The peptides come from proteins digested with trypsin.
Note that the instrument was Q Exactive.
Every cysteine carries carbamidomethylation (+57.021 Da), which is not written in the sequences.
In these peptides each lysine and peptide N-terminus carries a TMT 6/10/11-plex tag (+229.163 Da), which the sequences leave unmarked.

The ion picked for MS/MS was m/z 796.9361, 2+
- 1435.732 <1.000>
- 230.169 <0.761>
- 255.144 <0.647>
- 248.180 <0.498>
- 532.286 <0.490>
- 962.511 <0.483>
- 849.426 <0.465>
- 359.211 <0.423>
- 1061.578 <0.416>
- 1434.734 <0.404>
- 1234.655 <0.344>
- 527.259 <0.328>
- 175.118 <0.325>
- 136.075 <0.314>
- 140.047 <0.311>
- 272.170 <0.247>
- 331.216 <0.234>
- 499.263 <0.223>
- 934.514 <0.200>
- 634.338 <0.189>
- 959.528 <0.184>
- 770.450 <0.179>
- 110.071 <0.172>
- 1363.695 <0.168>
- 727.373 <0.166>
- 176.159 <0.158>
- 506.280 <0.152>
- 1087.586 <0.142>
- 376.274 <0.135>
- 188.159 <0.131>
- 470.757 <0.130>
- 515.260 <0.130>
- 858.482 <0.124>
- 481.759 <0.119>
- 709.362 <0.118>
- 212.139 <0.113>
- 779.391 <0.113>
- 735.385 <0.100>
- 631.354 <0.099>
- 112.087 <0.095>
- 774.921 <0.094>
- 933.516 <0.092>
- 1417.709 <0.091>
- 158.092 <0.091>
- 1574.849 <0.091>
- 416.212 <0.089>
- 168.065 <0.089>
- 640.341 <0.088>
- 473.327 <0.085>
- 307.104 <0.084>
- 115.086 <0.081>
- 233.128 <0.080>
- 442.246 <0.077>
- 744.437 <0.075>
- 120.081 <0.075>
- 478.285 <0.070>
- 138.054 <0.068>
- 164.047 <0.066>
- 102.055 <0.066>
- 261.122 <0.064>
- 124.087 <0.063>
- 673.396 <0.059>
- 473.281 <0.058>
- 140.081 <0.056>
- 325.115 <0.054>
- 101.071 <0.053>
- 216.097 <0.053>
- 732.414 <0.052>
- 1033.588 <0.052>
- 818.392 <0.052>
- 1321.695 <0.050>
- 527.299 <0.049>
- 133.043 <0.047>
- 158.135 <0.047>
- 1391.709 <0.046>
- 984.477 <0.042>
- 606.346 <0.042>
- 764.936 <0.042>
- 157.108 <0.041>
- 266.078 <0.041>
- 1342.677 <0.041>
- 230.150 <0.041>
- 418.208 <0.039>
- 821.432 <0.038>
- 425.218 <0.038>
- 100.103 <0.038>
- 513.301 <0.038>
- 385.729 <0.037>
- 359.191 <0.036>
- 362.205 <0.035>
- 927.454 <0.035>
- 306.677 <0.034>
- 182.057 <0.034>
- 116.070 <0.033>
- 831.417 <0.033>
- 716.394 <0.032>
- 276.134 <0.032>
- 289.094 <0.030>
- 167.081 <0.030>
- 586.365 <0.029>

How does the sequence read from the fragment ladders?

The neutral mass calculated from the precursor m/z 796.9361 and charge 2+ is 1591.858 Da.

From a start of water plus a proton (19.018), the y ions read from the C-terminal end:
y1 175.118: +156.100 = R
y2 272.170: +97.052 = P
y4 532.286: +260.116 = a gap consistent with L/I + M(+15.99), or P + Y
y5 631.354: +99.068 = V
y6 744.437: +113.083 = L/I
y7 858.482: +114.045 = N
y8 959.528: +101.046 = T
y9 1087.586: +128.058 = Q
y10 1234.655: +147.069 = F
From the final y ion to the full peptide (MH+): 358.21 = E with the terminal +229.16

Beginning at a proton (1.007), read the b ions from the N-terminus:
b1 359.211: +358.204 = E with the terminal +229.16
b2 506.280: +147.069 = F
b3 634.338: +128.058 = Q
b4 735.385: +101.047 = T
b5 849.426: +114.041 = N
b6 962.511: +113.085 = L/I
b7 1061.578: +99.067 = V
b9 1321.695: +260.117 = a gap consistent with L/I + M(+15.99), or P + Y
From the last b ion up to MH+ less water: 253.16 = a gap consistent with P + R

These singly charged ions give only part of the sequence: EFQTNLV[gap 260.117]PR. L = Leu or Ile.

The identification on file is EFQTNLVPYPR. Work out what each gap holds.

260.117 Da is PY, whose residues add up to 260.116.
Calculated mass 1591.856 Da; observed 1591.858 Da.

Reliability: 99%
Annotation:
230.169	tag ion
255.144	y2-NH3
532.286	y4
962.511	b6
849.426	b5
359.211	b1
1061.578	b7
1234.655	y10
175.118	y1
136.075	imm Y
272.170	y2
331.216	a1
934.514	a6
634.338	b3
959.528	y8
506.280	b2
1087.586	y9
515.260	y4-NH3
858.482	y7
735.385	b4
631.354	y5
112.087	imm R-NH3
158.092	y1-NH3
233.128	internal PY-CO
744.437	y6
120.081	imm F
478.285	a2
102.055	imm E
261.122	internal PY
101.071	imm Q
216.097	internal TN
1033.588	a7
1321.695	b9
606.346	a3
157.108	y1-H2O
418.208	y3-NH3
821.432	a5
831.417	b5-H2O
276.134	internal FQ